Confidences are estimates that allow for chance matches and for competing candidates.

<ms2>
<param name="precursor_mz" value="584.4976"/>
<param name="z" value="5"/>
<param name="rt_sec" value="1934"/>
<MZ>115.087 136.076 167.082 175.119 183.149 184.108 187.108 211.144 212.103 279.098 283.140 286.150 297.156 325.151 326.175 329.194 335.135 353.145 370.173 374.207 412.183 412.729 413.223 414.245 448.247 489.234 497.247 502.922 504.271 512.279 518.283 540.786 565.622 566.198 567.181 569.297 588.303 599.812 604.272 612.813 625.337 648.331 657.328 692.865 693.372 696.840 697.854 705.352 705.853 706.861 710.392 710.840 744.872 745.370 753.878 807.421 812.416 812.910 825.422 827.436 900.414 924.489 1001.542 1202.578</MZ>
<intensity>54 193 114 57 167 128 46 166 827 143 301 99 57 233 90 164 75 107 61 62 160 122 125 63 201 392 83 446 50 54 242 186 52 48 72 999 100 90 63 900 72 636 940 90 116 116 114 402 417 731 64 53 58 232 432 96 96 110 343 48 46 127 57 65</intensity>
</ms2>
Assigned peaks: 175.119 (y1 +R), 329.194 (y3 +PG), 412.729 (y8^2), 448.247 (y9^2 +A), 512.279 (y10^2 +Q), 540.786 (y11^2 +G), 569.297 (y12^2 +G), 612.813 (y13^2 +S), 648.331 (y14^2 +A), 705.352 (y15^2 +N), 753.878 (y16^2 +P), 502.922 (y16^3), 286.150 (b2 +RE), 414.245 (b3 +K), 710.392 (b6 +PAQ), 825.422 (b7 +D), 518.283 (b9^2 +PL), 599.812 (b10^2 +Y), 657.328 (b11^2 +D), 706.861 (b12^2 +V), 812.416 (b14^2 +PN), 565.622 (b15^3 +A), 696.840 (y15-NH3^2), 744.872 (y16-H2O^2), 745.370 (y16-NH3^2), 693.372 (b6-NH3), 697.854 (b12-H2O^2), 183.149 (int(PL-CO)), 184.108 (int(PN-CO)), 211.144 (int(PL)), 212.103 (int(PN)), 279.098 (int(YD)), 283.140 (int(PNA)), 297.156 (int(PAQ)), 370.173 (int(PNAS)), 374.207 (int(PLY)), 412.183 (int(PAQD)), 489.234 (int(DPLY)), 588.303 (int(PLYDV)), 136.076 (Imm-Y), 705.853 (y15^2 13C)
First choice: REKPAQDPLYDVPNASGGQAGGPQRPGR
How sure: firm, 99%
Not ruled out: n/a
Mods: none
Calculated monoisotopic mass: 2917.4543 Da
Precursor mass error: -0.9 ppm
Bonds covered: 18 of 27
From protein: Ras and Rab interactor 1 (RIN1, Q13671)
Protein positions: 27-54
Organism: Homo sapiens
Order taken from the database: R1-E2, P4-Q6, P8-L9, G21-R25, P26-G27

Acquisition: The analysed material came from Homo sapiens. Fragmentation: HCD.